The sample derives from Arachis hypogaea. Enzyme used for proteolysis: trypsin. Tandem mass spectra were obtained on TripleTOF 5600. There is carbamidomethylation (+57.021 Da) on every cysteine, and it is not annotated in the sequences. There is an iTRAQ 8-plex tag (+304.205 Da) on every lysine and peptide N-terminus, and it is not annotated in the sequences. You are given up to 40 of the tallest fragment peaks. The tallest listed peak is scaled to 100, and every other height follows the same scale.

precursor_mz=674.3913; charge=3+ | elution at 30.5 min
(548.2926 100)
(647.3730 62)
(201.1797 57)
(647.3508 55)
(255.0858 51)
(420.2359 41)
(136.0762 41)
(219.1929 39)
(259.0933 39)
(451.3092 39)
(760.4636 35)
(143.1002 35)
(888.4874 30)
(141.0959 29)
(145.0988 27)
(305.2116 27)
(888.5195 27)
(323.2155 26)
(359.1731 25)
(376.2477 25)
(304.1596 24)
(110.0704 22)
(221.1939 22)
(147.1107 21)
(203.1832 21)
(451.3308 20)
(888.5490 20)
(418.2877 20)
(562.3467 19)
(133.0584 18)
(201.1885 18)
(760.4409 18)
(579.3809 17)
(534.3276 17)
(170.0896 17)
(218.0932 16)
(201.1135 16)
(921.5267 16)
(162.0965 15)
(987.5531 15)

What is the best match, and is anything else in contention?
  AGDVLQVIDVQQK 0.90

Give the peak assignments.
548.2926,b3
647.3730,b4
451.3092,y1
305.2116,intact tag
888.5195,b6
376.2477,b1
562.3467,y2-NH3
760.4409,b5
579.3809,y2
921.5267,y5

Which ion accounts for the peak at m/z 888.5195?
The peak at m/z 888.5195 is b6: the first 6 residues (AGDVLQ), charge 1+.

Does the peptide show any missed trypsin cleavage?
No site was missed.

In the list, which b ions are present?
b1, b3, b4, b5 and b6.

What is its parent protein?
Plastid lipid-associated protein/fibrillin conserved domain-containing protein (Ahy_A06g030044, A0A445CV10), residues 120 to 132 (shared; other genes: 1).